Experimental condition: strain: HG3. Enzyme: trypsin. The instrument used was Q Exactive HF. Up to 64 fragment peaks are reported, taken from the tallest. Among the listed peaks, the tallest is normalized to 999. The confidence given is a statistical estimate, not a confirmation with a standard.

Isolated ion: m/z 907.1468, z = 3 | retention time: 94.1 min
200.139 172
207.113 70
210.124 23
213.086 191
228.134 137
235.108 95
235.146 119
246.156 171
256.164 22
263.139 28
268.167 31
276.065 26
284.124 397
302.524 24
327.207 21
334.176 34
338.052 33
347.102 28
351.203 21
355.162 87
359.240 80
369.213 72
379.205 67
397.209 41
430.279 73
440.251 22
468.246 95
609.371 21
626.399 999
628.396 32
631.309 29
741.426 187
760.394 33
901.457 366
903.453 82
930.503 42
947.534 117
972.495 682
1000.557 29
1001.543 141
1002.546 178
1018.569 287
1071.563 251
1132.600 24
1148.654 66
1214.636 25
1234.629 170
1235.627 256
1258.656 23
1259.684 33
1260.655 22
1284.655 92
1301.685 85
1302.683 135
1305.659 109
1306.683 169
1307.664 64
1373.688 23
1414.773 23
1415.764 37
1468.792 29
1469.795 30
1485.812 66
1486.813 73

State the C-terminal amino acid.
Residue: arginine (R).

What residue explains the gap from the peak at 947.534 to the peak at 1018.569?
The difference is 71.035, which corresponds to alanine (A), residue mass 71.037.

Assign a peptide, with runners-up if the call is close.
QVVEAIHGLAPDAIAYVAC(cam)DPVALAR
Confidence in the match: 99%

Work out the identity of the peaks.
626.399 (y6); 972.495 (y9); 284.124 (APD internal); 901.457 (y8); 1018.569 (b10); 1235.627 (y11 13C); 1071.563 (y10); 213.086 (PD internal); 741.426 (y7); 200.139 (a2); 246.156 (y2); 1234.629 (y11); 1001.543 (b10-NH3); 228.134 (b2); 1302.683 (b13 13C); 235.146 (YV-CO internal); 947.534 (b9); 1305.659 (y12); 235.108 (AY internal); 468.246 (PDAIA internal); 1284.655 (b13-NH3); 355.162 (APDA internal); 1301.685 (b13); 359.240 (y3); 430.279 (y4); 1486.813 (b15 13C); 207.113 (AY-CO internal); 1485.812 (b15); 930.503 (b9-NH3); 397.209 (LAPD internal); 334.176 (AYV internal); 760.394 (b7-NH3); 268.167 (PVA internal); 1469.795 (b15-NH3 13C); 1000.557 (b10-H2O); 1468.792 (b15-NH3); 631.309 (PDAIAY internal); 347.102 (AC(cam)D internal); 263.139 (YV internal); 276.065 (C(cam)D internal); 1132.600 (y22++); 1414.773 (b14); 210.124 (b2-H2O); 256.164 (AIA internal); 327.207 (b3); 609.371 (y6-NH3)

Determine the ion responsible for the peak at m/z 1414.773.
The signal at m/z 1414.773 is annotated b14: the first 14 residues (QVVEAIHGLAPDAI), charge 1+.

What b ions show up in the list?
b2, b3, b9, b10, b13, b14 and b15.